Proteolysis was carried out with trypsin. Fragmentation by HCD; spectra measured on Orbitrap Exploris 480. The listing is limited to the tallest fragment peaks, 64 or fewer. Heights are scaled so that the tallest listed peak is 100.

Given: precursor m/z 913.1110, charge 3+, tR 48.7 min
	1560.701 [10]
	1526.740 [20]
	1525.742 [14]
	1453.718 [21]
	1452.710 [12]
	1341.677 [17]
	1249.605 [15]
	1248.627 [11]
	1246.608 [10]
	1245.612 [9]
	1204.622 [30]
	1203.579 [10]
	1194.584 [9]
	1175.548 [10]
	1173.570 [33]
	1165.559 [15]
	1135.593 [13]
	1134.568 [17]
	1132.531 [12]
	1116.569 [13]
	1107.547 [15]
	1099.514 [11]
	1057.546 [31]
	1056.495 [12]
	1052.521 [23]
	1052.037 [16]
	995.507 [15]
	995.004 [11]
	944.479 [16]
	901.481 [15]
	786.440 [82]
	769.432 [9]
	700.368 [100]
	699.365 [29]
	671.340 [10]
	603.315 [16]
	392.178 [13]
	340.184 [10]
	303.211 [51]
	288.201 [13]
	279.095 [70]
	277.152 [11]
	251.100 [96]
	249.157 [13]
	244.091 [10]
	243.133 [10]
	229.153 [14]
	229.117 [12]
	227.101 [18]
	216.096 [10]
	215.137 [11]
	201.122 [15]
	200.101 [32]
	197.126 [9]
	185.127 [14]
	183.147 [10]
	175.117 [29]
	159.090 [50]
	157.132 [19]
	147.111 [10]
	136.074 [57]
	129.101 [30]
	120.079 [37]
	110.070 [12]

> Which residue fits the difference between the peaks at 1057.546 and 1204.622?
Delta = 147.076; match: phenylalanine (F) (residue mass 147.068).

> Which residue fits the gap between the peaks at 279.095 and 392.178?
The separation is 113.083, consistent with leucine or isoleucine (L/I) at residue mass 113.084.

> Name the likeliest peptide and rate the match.
DYIDQNTAQSFLHFGVDPTGLDKR (prob. 99%)

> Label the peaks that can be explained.
175.117 = y1 | 303.211 = y2 | 786.440 = y7 | 1057.546 = y10 | 1204.622 = y11 | 1341.677 = y12 | 671.340 = y12++ | 944.479 = y17++ | 995.004 = y18++ | 1173.570 = y21++ | 279.095 = b2 | 392.178 = b3 | 1107.547 = y20-NH3++ | 251.100 = a2 | 200.101 = int(AQ) | 201.122 = int(ID-CO) | 216.096 = int(NT) | 229.117 = int(ID) | 244.091 = int(DQ) | 249.157 = int(YI-CO) | 277.152 = int(YI) | 110.070 = immonium H | 120.079 = immonium F | 136.074 = immonium Y | 995.507 = y18++ isotope